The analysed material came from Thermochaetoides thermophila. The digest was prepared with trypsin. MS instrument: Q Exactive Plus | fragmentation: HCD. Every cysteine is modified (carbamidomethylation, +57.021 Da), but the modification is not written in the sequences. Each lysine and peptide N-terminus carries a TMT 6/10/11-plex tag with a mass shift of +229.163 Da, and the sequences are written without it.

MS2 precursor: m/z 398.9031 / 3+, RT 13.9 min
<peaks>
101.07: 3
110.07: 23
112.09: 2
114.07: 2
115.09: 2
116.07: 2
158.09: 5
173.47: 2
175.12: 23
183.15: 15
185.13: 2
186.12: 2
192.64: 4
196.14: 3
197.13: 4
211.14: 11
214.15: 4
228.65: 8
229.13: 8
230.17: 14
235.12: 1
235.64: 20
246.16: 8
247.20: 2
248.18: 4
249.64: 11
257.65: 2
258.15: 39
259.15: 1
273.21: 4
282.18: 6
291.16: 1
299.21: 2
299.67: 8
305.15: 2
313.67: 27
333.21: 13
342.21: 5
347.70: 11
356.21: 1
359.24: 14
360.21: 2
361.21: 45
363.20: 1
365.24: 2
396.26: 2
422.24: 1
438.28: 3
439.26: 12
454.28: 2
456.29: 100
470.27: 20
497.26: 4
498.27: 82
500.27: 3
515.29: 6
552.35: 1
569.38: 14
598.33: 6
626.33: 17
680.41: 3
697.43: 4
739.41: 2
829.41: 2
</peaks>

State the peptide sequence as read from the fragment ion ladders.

Given a precursor m/z of 398.9031 and a charge of 3+, the neutral mass equals 1193.687 Da.

Reading the y ions from the C-terminus, with water plus a proton (19.018) as the start:
y1 175.12: +156.10 = R
y2 246.16: +71.04 = A
y3 359.24: +113.08 = L/I
y4 456.29: +97.05 = P
y5 569.38: +113.09 = L/I
y6 697.43: +128.05 = Q
Subtracting the last y ion from MH+: 497.26 = possibly H + M, after taking off the terminal +229.16

In the b series, reading runs from the N-terminus and begins at a proton (1.007):
b1 361.21: +360.20 = M with the terminal +229.16
b2 498.27: +137.06 = H
b3 626.33: +128.06 = Q
b4 739.41: +113.08 = L/I

Spectrum assigned to MHQLPLAR (calc. 1193.691 Da). The ladders do not distinguish L from I.

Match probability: 0.99
Fragment matches: 101.07 = imm Q, 110.07 = imm H, 112.09 = imm R-NH3, 158.09 = y1-NH3, 175.12 = y1, 183.15 = LP-CO internal, 185.13 = LA internal, 211.14 = LP internal, 228.65 = y4²⁺, 229.13 = y2-NH3, 230.17 = cleaved tag, 246.16 = y2, 249.64 = b2²⁺, 282.18 = PLA internal, 305.15 = b3-NH3²⁺, 313.67 = b3²⁺, 333.21 = a1, 342.21 = y3-NH3, 359.24 = y3, 361.21 = b1, 438.28 = y4-H2O, 439.26 = y4-NH3, 456.29 = y4, 470.27 = a2, 498.27 = b2, 552.35 = y5-NH3, 569.38 = y5, 598.33 = a3, 626.33 = b3, 680.41 = y6-NH3, 697.43 = y6, 739.41 = b4